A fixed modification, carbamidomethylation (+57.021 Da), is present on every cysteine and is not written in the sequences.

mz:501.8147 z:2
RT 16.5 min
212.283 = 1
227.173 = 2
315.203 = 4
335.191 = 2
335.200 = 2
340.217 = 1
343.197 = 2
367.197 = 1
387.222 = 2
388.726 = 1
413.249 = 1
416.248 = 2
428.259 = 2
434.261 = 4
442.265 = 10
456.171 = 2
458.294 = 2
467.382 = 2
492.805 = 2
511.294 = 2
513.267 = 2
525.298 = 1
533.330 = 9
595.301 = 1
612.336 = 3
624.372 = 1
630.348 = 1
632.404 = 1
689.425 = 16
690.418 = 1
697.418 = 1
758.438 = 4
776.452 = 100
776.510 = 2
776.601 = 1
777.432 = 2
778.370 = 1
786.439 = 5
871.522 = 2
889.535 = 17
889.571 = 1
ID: ILSGVVVSTK
Assignment confidence: firm, 99%
Also possible: none
Modifications: none | Elemental formula: C45H83N11O14 | Precursor mass error: +2.7 ppm | From protein: Ribosomal 40S subunit protein S11B (DAPK24_010050, A0AAV5QZF8) | Protein positions: 70-79 | Observed mass: 1001.615 Da
Peak identities:
212.283 = 1 (?)
227.173 = 2 (b2)
315.203 = 4 (?)
335.191 = 2 (y3)
335.200 = 2 (?)
340.217 = 1 (?)
343.197 = 2 (int(SGVV))
367.197 = 1 (?)
387.222 = 2 (int(VVST))
388.726 = 1 (y8 2+)
413.249 = 1 (?)
416.248 = 2 (y4-H2O)
428.259 = 2 (?)
434.261 = 4 (y4)
442.265 = 10 (?)
456.171 = 2 (?)
458.294 = 2 (?)
467.382 = 2 (?)
492.805 = 2 (precursor-H2O 2+)
511.294 = 2 (?)
513.267 = 2 (?)
525.298 = 1 (?)
533.330 = 9 (y5)
595.301 = 1 (?)
612.336 = 3 (?)
624.372 = 1 (?)
630.348 = 1 (?)
632.404 = 1 (y6)
689.425 = 16 (y7)
690.418 = 1 (?)
697.418 = 1 (?)
758.438 = 4 (y8-H2O)
776.452 = 100 (y8)
776.510 = 2 (?)
776.601 = 1 (?)
777.432 = 2 (?)
778.370 = 1 (?)
786.439 = 5 (?)
871.522 = 2 (y9-H2O)
889.535 = 17 (y9)
889.571 = 1 (?)

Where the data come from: The study's record names Pichia kudriavzevii and Pichia kluyveri. Experimental condition: material: cells from culture; treatment: mono-culture. Peptides were generated by digestion with trypsin. Tandem mass spectra were obtained on timsTOF Pro.